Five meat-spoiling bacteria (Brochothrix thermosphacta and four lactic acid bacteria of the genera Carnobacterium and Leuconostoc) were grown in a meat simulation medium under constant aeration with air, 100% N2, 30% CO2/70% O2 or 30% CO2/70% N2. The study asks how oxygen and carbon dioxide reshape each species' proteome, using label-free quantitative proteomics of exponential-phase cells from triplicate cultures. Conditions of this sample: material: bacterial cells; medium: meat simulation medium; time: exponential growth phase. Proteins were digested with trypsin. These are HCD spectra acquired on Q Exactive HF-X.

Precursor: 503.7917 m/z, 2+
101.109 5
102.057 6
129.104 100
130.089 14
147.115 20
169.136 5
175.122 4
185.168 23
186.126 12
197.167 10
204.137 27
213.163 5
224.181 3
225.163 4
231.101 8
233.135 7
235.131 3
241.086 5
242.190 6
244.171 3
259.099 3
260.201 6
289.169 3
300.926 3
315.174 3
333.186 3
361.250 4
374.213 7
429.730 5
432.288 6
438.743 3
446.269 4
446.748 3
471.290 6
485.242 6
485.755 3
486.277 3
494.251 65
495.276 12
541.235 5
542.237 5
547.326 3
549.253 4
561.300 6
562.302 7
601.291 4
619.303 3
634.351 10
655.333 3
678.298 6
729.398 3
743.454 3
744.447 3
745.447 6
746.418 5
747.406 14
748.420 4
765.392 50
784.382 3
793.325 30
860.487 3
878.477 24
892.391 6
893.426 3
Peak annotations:
mz,ion
147.115,y1
260.201,y2
361.250,y3
432.288,y4
634.351,y6
765.392,y7
878.477,y8
242.190,b2
129.104,y1-18
130.089,y1-17
224.181,b2-18
225.163,b2-17
101.109,a1
495.276,precursor-17(2+)
Candidate: KIMSDATLK (high, 99%)
Modified residues: none
Precursor error: +15.9 ppm
Share of listed intensity explained: 42%
Cleavages seen: 7 of 8
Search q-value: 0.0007
From protein: Aspartate-semialdehyde dehydrogenase (asd, A0A1D2LWF2)
Location: 228-236
Protein's organism: Brochothrix thermosphacta
Neutral mass: 1005.569 Da
Order not fixed by the main ion series: S4-D5